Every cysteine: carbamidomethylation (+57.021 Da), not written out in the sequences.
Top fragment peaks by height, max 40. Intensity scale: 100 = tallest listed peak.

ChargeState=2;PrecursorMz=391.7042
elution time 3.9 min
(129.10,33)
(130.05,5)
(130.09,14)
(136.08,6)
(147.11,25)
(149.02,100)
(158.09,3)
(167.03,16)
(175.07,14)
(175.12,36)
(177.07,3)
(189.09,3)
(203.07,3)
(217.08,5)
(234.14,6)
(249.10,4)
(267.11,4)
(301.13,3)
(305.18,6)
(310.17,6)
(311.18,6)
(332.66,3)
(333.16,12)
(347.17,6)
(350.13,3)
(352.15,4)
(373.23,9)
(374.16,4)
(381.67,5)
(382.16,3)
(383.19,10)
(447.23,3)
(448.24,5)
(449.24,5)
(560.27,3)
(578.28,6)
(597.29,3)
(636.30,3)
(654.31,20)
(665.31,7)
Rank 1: KGYEASK
Conf.: 99%
Modifications: none
Molecular formula: C34H55N9O12
Theoretical neutral mass: 781.3970 Da
Error: -4.0 ppm
Bond coverage: 5 of 6
Protein match: Nebulin (Neb, A0A571BF58)
Order not fixed by the main ion series: Y3-E4
Peak identities: 129.10 is y1-H2O | 130.09 is y1-NH3 | 136.08 is immonium Y | 147.11 is y1 | 234.14 is y2 | 305.18 is y3 | 350.13 is int(GYE) | 383.19 is p-NH3 2+ | 597.29 is y5 | 636.30 is b6 | 654.31 is y6

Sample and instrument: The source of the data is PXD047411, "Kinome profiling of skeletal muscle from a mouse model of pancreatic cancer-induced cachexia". Source species: Mus musculus. Recorded for this sample: strain: C57BL/6J; material: quadriceps muscle; extract: multiplexed kinase inhibitor bead enrichment. The enzyme used for digestion was trypsin. Instrument: Q Exactive HF (fragmentation by HCD).